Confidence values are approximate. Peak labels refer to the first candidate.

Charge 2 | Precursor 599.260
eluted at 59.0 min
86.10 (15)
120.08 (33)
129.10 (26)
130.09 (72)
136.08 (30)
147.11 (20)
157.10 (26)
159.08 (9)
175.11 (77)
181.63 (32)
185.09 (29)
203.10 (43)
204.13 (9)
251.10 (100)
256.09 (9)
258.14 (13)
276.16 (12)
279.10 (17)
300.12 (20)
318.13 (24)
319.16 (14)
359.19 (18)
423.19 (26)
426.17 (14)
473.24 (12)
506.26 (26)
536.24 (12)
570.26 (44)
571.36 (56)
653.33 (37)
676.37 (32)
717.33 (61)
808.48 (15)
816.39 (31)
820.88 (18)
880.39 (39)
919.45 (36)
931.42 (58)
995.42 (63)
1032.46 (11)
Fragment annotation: 147.11 (y1); 276.16 (y2); 423.19 (y3); 570.26 (y4); 717.33 (y5); 880.39 (y6); 995.42 (y7); 203.10 (b2); 318.13 (b3); 129.10 (y1-H2O); 130.09 (y1-NH3); 258.14 (y2-H2O); 359.19 (y3-CH4SO); 506.26 (y4-CH4SO); 653.33 (y5-CH4SO); 816.39 (y6-CH4SO); 931.42 (y7-CH4SO); 185.09 (b2-H2O); 300.12 (b3-H2O); 175.11 (a2); 251.10 (internal DY-CO); 279.10 (internal DY); 426.17 (internal DYF); 120.08 (Imm-F); 136.08 (Imm-Y)
Proposed sequence: TTDYFFM(ox)EK [99%]
PTMs: oxidation on M7; Formula: C55H76N10O18S; Precursor neutral mass: 1196.505 Da; Residues the ladder does not order: none

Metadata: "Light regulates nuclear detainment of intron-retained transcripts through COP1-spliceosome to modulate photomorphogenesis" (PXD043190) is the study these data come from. The sample analysed here came from Arabidopsis thaliana. Recorded for this sample: genotype: DCS2 overexpression (YFP tag); treatment: immunoprecipitation bait DCS2 (YFP tag). Protein cleavage by trypsin. Measured on Orbitrap Fusion (HCD).